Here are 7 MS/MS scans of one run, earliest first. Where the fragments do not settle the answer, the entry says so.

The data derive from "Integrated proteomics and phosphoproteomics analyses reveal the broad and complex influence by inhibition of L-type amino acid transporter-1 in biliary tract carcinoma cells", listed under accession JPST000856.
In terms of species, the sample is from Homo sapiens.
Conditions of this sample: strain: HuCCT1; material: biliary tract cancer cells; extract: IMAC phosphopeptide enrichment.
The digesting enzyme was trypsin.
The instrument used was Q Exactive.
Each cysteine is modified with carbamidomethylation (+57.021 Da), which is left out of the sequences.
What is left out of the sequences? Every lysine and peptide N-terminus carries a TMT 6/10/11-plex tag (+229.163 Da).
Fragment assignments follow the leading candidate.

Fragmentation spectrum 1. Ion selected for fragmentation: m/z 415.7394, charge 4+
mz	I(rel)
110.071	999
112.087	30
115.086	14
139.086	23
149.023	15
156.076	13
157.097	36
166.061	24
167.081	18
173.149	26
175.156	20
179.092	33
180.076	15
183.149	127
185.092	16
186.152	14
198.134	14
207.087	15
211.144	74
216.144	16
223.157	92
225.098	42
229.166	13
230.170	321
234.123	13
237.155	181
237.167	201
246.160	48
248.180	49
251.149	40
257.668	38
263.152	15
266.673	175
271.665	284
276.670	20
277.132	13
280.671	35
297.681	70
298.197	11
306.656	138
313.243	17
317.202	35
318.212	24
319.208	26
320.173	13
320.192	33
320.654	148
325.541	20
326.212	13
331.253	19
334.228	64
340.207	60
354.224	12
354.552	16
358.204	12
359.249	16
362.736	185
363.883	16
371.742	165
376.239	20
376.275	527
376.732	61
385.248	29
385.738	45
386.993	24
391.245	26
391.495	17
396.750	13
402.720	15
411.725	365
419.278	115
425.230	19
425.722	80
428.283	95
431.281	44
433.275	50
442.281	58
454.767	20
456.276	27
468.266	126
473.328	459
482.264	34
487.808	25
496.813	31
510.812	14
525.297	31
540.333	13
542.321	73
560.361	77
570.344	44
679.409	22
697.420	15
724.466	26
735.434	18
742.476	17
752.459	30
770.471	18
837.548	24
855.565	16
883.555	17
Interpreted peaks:
376.275	y1
473.328	y2
237.167	y2++
560.361	y3
697.420	y4
317.202	b1
237.155	b2++
320.654	b3++
425.722	b5++
482.264	b6++
359.249	y1-NH3
679.409	y4-H2O
340.207	y4-H2O++
396.750	y5-H2O++
456.276	b2-NH3
542.321	b3-H3PO4
271.665	b3-H3PO4++
320.192	b4-H3PO4++
752.459	b5-H3PO4
376.732	b5-H3PO4++
433.275	b6-H3PO4++
391.245	parent-H3PO4++++
157.097	int. SP-CO
167.081	int. SP-H2O
183.149	int. PI-CO
185.092	int. SP
207.087	int. HS-H2O
211.144	int. PI
223.157	int. IH-CO
225.098	int. HS
251.149	int. IH
110.071	immonium H
112.087	immonium R-NH3
230.170	cleaved tag
391.495	parent-H3PO4++++ isotope
First choice: SRS[+79.9663]PIIHSPK
Assignment confidence: 98%

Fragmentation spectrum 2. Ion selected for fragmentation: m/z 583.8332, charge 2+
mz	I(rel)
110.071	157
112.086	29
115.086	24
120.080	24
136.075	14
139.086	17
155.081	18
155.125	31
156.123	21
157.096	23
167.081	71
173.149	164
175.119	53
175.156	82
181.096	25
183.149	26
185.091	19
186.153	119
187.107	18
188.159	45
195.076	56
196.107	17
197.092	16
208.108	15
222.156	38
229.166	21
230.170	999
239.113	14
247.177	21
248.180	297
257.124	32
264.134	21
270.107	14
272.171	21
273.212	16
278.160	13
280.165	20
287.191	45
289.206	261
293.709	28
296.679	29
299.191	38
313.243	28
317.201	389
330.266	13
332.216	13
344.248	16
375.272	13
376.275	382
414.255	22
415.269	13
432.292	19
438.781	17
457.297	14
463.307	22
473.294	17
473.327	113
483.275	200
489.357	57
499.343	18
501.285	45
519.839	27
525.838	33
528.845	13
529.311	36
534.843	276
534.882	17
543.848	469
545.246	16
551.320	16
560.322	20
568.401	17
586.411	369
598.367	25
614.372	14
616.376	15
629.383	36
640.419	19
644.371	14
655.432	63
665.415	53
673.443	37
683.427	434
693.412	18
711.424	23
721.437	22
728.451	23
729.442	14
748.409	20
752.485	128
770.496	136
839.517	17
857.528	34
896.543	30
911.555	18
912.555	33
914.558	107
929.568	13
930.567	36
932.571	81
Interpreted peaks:
175.119	y1
272.171	y2
317.201	b1
414.255	b2
501.285	b3
483.275	b3-H2O
289.206	a1
473.294	a3
110.071	immonium H
112.086	immonium R-NH3
230.170	cleaved tag
First choice: SPSHTRPR
Assignment confidence: 95%

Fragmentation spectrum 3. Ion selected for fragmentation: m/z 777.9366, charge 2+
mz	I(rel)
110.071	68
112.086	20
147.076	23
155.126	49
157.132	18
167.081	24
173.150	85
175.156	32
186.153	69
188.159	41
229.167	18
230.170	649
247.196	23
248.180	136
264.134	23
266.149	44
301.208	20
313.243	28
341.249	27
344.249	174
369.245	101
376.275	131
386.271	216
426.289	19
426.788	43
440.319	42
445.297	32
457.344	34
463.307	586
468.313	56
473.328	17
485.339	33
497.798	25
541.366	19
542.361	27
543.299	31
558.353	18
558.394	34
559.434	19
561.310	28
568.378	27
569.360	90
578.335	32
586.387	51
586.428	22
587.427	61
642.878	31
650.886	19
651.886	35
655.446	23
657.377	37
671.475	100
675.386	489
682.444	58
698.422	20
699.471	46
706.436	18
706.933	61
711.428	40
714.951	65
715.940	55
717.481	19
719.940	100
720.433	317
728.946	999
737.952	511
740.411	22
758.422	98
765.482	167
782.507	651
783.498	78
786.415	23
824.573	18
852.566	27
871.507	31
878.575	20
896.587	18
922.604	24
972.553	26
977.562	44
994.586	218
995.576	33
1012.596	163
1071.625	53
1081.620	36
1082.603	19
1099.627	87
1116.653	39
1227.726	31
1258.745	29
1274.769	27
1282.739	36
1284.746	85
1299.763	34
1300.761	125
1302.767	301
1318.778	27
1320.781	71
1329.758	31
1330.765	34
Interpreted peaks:
376.275	y1
463.307	y2
578.335	y3
675.386	y4
386.271	b1
485.339	b2
586.387	b3
699.471	b4
445.297	y2-H2O
561.310	y3-NH3
657.377	y4-H2O
758.422	y5-H3PO4
871.507	y6-H3PO4
972.553	y7-H3PO4
1071.625	y8-H3PO4
468.313	b2-NH3
568.378	b3-H2O
569.360	b3-NH3
682.444	b4-NH3
782.507	b5-H3PO4
994.586	b7-H3PO4
497.798	b7-H3PO4++
1081.620	b8-H3PO4
457.344	a2
558.394	a3
671.475	a4
728.946	parent-H3PO4++
112.086	immonium R-NH3
230.170	cleaved tag
First choice: RVTLT[+79.9663]PDSK
Assignment confidence: 99%

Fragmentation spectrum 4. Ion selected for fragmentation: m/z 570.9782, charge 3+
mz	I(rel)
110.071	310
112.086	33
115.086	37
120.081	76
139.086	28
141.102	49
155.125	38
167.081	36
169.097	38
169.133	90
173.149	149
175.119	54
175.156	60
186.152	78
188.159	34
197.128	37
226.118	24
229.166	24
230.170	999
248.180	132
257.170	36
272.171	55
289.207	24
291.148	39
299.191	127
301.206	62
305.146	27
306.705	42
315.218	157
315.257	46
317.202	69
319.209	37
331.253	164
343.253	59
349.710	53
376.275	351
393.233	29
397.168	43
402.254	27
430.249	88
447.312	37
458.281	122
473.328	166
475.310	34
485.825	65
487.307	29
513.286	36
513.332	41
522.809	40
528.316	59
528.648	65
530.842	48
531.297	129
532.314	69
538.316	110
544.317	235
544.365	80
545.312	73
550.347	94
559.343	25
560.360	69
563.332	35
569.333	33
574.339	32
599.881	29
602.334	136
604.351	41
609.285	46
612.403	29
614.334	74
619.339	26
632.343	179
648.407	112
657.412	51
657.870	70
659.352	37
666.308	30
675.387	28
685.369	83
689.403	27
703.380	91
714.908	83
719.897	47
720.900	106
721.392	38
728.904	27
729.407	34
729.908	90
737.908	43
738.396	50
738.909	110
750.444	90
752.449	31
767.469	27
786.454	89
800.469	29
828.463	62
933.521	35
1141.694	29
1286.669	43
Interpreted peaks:
376.275	y1
315.218	y3++
343.253	b1
458.281	b2
545.312	b3
632.343	b4
828.463	b6
612.403	y3-NH3
306.705	y3-NH3++
614.334	b4-H2O
619.339	b10-H3PO4++
315.257	a1
604.351	a4
800.469	a6
538.316	parent-H3PO4+++
112.086	immonium R-NH3
230.170	cleaved tag
First choice: LDSSPVSS[+79.9663]PRK
Assignment confidence: 80%
Also possible: LDSSPVS[+79.9663]SPRK, probability 15%

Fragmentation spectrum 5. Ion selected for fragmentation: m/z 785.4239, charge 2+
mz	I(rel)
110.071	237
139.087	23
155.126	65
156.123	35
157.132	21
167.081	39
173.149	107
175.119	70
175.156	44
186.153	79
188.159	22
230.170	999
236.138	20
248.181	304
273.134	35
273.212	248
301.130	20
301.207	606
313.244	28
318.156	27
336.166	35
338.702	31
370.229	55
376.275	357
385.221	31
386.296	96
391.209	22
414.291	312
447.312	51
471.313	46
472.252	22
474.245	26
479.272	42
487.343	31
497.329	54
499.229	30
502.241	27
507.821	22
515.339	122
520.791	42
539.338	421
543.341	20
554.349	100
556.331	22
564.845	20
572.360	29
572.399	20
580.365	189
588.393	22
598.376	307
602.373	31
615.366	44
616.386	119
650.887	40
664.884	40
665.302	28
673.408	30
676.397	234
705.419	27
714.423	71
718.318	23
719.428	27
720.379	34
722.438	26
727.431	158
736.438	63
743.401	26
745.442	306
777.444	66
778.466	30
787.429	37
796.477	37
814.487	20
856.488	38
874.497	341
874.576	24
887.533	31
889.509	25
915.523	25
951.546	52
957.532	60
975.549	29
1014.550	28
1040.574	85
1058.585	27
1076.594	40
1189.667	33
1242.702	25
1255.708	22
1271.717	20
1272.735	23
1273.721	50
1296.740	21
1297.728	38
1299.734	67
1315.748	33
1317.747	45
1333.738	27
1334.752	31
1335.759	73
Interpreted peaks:
376.275	y1
539.338	y2
676.397	y3
777.444	y4
874.497	y5
301.207	b1
414.291	b2
515.339	b3
856.488	y5-H2O
957.532	y6-H3PO4
479.272	y6-H3PO4++
1058.585	y7-H3PO4
497.329	b3-H2O
598.376	b4-H3PO4
796.477	b6-H3PO4
273.212	a1
386.296	a2
487.343	a3
736.438	parent-H3PO4++
273.134	int. HY-CO
301.130	int. HY
318.156	int. PTH-H2O
336.166	int. PTH
499.229	int. PTHY
110.071	immonium H
230.170	cleaved tag
First choice: ALTT[+79.9663]PTHYK
Assignment confidence: 99%

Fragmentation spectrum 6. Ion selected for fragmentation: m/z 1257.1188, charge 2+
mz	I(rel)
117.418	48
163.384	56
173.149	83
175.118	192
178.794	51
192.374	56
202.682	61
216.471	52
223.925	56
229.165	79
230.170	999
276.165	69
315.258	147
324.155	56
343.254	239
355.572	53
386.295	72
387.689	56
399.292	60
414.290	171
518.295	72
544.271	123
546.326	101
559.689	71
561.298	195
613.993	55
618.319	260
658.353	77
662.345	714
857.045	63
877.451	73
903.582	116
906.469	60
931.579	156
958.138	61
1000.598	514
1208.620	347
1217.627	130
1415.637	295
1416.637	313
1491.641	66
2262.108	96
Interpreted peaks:
175.118	y1
276.165	y2
561.298	y5
662.345	y6
1415.637	y13
343.254	b1
414.290	b2
931.579	b4
544.271	y5-NH3
1000.598	b5-H3PO4
877.451	b12-H3PO4++
315.258	a1
386.295	a2
546.326	a3
903.582	a4
324.155	int. PPE
518.295	int. CK
230.170	cleaved tag
1416.637	y13 isotope
First choice: IACKS[+79.9663]PPPESMDTPTSTR
Assignment confidence: 90%

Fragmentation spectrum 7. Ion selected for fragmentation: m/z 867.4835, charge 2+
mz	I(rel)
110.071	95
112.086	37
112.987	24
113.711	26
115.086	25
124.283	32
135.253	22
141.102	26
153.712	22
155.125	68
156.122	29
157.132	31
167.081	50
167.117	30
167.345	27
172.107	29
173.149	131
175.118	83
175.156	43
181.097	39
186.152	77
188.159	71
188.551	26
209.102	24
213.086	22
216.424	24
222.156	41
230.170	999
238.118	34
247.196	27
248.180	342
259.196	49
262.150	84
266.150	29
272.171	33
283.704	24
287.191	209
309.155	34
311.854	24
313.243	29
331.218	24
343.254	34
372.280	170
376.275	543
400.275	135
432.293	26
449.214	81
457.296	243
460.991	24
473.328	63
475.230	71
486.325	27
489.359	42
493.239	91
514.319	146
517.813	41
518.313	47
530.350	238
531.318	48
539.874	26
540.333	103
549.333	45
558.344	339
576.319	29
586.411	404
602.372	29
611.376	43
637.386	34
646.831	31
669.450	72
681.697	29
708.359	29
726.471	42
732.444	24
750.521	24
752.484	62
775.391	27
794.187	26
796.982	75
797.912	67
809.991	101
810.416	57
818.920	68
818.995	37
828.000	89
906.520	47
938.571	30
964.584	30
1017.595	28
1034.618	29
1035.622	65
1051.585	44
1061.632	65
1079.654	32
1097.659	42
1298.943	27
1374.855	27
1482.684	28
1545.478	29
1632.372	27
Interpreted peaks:
376.275	y1
489.359	y2
586.411	y3
287.191	b1
400.275	b2
457.296	b3
558.344	b4
669.450	y4-H3PO4
540.333	b4-H2O
637.386	b5-H2O
259.196	a1
372.280	a2
530.350	a4
309.155	int. PPN
230.170	cleaved tag
First choice: GIGTPPNTT[+79.9663]PIK
Assignment confidence: 90%
Also possible: GIGTPPNT[+79.9663]TPIK, probability 5%